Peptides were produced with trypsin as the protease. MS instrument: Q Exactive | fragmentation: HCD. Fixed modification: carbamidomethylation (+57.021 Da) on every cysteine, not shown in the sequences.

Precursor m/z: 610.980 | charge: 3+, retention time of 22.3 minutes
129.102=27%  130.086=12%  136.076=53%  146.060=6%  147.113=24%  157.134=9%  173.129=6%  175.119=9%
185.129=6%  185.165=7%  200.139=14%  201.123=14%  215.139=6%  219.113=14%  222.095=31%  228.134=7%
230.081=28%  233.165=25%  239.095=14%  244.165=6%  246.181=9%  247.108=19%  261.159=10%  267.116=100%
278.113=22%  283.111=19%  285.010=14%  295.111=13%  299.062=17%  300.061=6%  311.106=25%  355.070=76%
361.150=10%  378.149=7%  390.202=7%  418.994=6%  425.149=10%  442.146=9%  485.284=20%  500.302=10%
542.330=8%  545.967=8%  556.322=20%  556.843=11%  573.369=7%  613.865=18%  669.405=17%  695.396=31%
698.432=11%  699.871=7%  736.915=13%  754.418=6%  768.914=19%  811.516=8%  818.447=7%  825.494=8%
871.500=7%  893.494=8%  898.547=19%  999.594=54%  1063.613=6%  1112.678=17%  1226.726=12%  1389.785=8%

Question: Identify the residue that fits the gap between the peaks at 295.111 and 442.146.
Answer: A gap of 147.035 fits methionine (M) with oxidation, residue mass 147.035.

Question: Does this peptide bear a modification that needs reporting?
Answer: Yes, namely oxidation on M3.

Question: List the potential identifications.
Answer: MYM(+15.99)YNITSIRPQAVK
Probability: 0.95
Other possibilities: none found

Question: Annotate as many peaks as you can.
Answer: 129.10 is y1-H2O | 130.09 is y1-NH3 | 136.08 is immonium Y | 147.11 is y1 | 173.13 is int SI-CO | 200.14 is int NI-CO | 201.12 is int SI | 215.14 is int IT | 228.13 is int NI | 246.18 is y2 | 267.12 is a2 | 278.11 is int YN | 283.11 is int YM(+15.99)-CO | 295.11 is b2 | 311.11 is int YM(+15.99) | 378.15 is b3-CH4SO | 425.15 is int M(+15.99)YN | 442.15 is b3 | 500.30 is y9++ | 542.33 is y5 | 556.84 is y10++ | 613.87 is y11++ | 695.40 is y12++ | 698.43 is y6 | 736.92 is y13-CH4SO++ | 768.91 is y13++ | 811.52 is y7 | 898.55 is y8 | 999.59 is y9 | 1112.68 is y10 | 1226.73 is y11 | 1389.79 is y12
Apparently also in the isolation window: VLLKPAPEGTGVIAGGPVR [z=3] - 175.12 is y1 | 485.28 is y5 | 556.32 is y6 | 669.41 is y7 | 825.49 is y9 | 1063.61 is b11